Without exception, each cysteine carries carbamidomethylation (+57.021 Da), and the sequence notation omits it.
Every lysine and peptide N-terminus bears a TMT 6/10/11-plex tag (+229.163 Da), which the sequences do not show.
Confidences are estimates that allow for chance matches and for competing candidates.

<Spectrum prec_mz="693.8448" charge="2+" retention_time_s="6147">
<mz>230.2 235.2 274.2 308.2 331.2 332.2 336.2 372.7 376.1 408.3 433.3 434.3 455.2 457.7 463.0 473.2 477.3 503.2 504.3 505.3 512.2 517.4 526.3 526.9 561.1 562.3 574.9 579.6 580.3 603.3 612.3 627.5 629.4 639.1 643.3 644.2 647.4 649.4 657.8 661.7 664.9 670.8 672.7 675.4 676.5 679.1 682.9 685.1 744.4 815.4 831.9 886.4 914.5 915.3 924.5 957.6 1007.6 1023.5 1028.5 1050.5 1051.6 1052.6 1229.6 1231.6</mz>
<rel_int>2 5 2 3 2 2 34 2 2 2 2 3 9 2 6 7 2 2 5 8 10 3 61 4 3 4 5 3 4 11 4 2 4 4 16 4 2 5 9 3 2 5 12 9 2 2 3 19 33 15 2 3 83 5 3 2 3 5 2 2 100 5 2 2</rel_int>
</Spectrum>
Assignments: 331.2 a1; 336.2 y3; 455.2 b2-H2O or y4-H2O; 512.2 b3-H2O; 526.3 b8^2; 603.3 b10^2; 612.3 b4-NH3; 629.4 b4; 643.3 y6; 644.2 y6 13C; 685.1 prec-H2O^2; 744.4 b5; 815.4 b6; 886.4 a7; 914.5 y9; 915.3 y9 13C; 1023.5 a8; 1051.6 b8; 1052.6 b8 13C
Suggested sequence: ENGVDAVHPGY
Confidence: firm
Also possible: nothing close
Molecular formula: C58[13C]4H92N15[15N]O20 | Calculated mass: 1385.6778 Da | Error: -2.0 ppm | Intensity explained: 72% | Cleavages seen: 6 of 10 | Source protein: Pyruvate carboxylase, mitochondrial (Pc, P52873) | Location: 108-118 | Organism: Rattus norvegicus | Cleavage: one end was not made by the enzyme | Order taken from the database: E1-N2, G3-V4, V7-H8, P9-G10

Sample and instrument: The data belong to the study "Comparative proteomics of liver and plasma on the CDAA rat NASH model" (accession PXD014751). The analysed material came from Rattus norvegicus. Experimental condition: strain: Han Wistar (RjHan:WI); time: 12 weeks on diet; diet: CDAA and CSAA animals mixed in one TMT plex. Enzyme: trypsin. The spectra come from Orbitrap Fusion Lumos, and fragmentation was by CID. Fragment m/z values are accurate only to about 0.5.